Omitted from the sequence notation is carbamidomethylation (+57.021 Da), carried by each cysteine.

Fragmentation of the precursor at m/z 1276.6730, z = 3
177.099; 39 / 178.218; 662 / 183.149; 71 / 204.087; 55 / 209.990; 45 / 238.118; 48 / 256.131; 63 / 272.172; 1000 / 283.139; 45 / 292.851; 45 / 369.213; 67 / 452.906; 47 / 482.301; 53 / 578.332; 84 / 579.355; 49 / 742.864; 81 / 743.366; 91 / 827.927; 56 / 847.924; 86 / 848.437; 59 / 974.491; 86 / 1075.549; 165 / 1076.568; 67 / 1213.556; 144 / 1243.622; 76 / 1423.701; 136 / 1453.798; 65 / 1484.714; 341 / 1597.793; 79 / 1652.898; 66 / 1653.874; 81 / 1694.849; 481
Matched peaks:
| m/z | ion |
|---|---|
| 272.17 | y2 |
| 1484.71 | y13 |
| 742.86 | y13 2+ |
| 1597.79 | y14 |
| 1694.85 | y15 |
| 847.92 | y15 2+ |
| 974.49 | b9 |
| 1075.55 | b10 |
| 1243.62 | b12 |
| 1453.80 | b14 |
| 1652.90 | b16 |
| 238.12 | internal APS-H2O |
| 256.13 | internal APS |
| 283.14 | internal PGQ |
| 369.21 | internal PSAI |
| 578.33 | internal PAPIQA |
| 743.37 | y13 2+ isotope |
Peptide candidates: {"IKEATMTAQTPAPIQAPSAILPLPGQSVEQLCVDPR": "good, 90%"}
Molecular formula: C167H279N45O53S2; Calculated monoisotopic mass: 3826.9961 Da; Precursor mass error: +0.3 ppm; Backbone bonds with an ion: 9 of 35; Order not shown by the fragments: I1-Q9, P11-A12, P13-I14, Q15-A16, P17-L21, P24-D34, P35-R36

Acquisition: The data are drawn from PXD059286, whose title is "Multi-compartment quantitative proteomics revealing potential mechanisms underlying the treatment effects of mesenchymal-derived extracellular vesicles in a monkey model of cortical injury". The sample originates from Macaca mulatta. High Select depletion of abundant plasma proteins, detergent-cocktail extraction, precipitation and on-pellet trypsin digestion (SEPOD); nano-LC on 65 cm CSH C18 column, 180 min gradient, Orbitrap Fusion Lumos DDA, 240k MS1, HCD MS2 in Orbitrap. The digestion used trypsin. The mass spectrometer used was Orbitrap Fusion Lumos, with HCD as the fragmentation method.